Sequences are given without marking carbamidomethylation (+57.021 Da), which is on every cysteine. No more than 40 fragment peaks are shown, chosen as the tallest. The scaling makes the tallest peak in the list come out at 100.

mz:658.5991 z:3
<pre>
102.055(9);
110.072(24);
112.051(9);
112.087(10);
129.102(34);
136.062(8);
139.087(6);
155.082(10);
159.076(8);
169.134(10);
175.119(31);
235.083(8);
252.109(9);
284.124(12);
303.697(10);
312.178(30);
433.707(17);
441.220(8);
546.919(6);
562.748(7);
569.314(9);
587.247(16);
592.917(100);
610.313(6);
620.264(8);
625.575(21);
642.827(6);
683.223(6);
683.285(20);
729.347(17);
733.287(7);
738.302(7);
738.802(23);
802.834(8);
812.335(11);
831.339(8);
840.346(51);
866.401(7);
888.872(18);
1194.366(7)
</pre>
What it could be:
* VPGEQGS[Phospho]DEEHCKEHR: confident, 99%
Calculated mass: 1972.7735 Da
Precursor mass error: +1.0 ppm
Matched intensity: 51%
Bonds covered: 9 of 15
Protein: Protein timeless homolog (TIMELESS, Q9UNS1)
Taxon: Homo sapiens
What each peak is:
* 102.055 = immonium E
* 110.072 = immonium H
* 112.087 = immonium R-NH3
* 155.082 = int(PG)
* 169.134 = a2+
* 175.119 = y1+
* 284.124 = int(PGE)
* 312.178 = y2+
* 433.707 = y6++
* 441.220 = y3+
* 562.748 = y8++
* 569.314 = y4+
* 620.264 = y9++
* 625.575 = y15+++
* 683.285 = y11-H3PO4++
* 729.347 = y5+
* 840.346 = y14-H3PO4++
* 866.401 = y6+
* 888.872 = y15-H3PO4++

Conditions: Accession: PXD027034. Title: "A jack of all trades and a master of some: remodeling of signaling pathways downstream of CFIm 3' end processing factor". The specimen is from Homo sapiens. The study examines the signalling pathways downstream of the mammalian 3' end processing factor CFIm. Human cell lines with siRNA knockdown or stable overexpression of CFIm25 (NUDT21) or CFIm68 (CPSF6) were profiled by multi-omics, including TMT-labelled proteome and phosphoproteome analysis. These runs are phosphopeptide-enriched TMT pools that each combine several conditions. Experimental condition: material: cultured cells (cell line). The measurements were made on Q Exactive HF.